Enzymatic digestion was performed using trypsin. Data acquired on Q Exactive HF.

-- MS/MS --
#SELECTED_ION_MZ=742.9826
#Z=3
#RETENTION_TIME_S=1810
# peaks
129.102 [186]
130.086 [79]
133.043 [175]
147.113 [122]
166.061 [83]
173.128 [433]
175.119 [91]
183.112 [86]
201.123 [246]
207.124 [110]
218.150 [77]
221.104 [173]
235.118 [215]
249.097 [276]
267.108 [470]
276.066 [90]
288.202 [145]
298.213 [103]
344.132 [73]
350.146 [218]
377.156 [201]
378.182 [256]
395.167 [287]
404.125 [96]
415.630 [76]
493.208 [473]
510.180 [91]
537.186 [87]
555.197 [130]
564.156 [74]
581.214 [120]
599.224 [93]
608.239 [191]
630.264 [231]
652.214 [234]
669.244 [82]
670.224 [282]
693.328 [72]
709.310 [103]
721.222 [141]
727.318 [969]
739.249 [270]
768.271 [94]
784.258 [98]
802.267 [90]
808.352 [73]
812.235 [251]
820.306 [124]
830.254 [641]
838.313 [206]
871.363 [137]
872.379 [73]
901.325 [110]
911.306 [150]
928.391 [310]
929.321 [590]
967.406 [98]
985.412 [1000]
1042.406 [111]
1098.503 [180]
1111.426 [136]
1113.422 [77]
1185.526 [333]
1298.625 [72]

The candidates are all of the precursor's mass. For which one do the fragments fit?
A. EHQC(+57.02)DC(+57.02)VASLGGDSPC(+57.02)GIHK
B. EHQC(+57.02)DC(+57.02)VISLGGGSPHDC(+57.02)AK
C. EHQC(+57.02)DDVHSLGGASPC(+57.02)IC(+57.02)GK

Answer: B

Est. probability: 99%
Interpreted peaks:
129.102,y_1-18
130.086,y_1-17
133.043,imm(C(cam))
147.113,y_1
201.123,y_2-17
207.124,internal PH-28
218.150,y_2
235.118,internal PH
249.097,b_2-18
267.108,b_2
276.066,internal C(+57.02)D
350.146,internal PHD
377.156,b_3-18
378.182,y_3
395.167,b_3
404.125,internal QC(+57.02)D
415.630,b_6^2
493.208,y_4
537.186,b_4-18
555.197,b_4
564.156,internal QC(+57.02)DC(+57.02)
581.214,internal PHDC(+57.02)A
630.264,y_5
652.214,b_5-18
670.224,b_5
709.310,y_6-18
727.318,y_6
812.235,b_6-18
830.254,b_6
871.363,y_8
901.325,a_7
911.306,b_7-18
928.391,y_9
929.321,b_7
967.406,y_10-18
985.412,y_10
1042.406,b_8
1098.503,y_11
1111.426,b_9-18
1185.526,y_12
1298.625,y_13